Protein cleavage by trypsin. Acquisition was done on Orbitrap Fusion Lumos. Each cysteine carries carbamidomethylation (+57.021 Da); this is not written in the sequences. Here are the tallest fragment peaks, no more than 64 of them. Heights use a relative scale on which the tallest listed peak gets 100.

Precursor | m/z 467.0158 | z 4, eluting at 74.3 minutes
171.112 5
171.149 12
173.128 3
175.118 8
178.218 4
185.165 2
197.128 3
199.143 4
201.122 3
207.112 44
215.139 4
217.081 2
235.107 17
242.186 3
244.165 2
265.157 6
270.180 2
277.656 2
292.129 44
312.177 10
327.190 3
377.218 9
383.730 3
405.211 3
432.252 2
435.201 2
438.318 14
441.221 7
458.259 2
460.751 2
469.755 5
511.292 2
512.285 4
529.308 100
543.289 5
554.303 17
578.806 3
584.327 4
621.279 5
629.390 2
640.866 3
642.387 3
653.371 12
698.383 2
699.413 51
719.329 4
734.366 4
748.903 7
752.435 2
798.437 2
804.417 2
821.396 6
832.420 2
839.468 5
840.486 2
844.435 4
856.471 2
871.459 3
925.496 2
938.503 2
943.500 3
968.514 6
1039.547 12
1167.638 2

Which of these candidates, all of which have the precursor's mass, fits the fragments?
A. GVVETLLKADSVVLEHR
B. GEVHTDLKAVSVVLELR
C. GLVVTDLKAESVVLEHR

C
b and y ions matched in the spectrum: 9 for A, 2 for B and 19 for C.

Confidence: 0.99
Peak assignments:
mz,ion
171.112,b2
175.118,y1
242.186,a3
270.180,b3
277.656,y4^2+
312.177,y2
327.190,y5^2+
441.221,y3
458.259,internal TDLK
554.303,y4
584.327,y10^2+
640.866,y11^2+
653.371,y5
698.383,y12^2+
748.903,y13^2+
752.435,y6
798.437,y14^2+
839.468,y7
968.514,y8
1039.547,y9
1167.638,y10
Apparently also in the isolation window: SFGLPSIGR/2 at m/z 467.26, with b2 235.107, b3 292.129, b4 405.211, y4 432.252, y5 529.308, y6 642.387, y7 699.413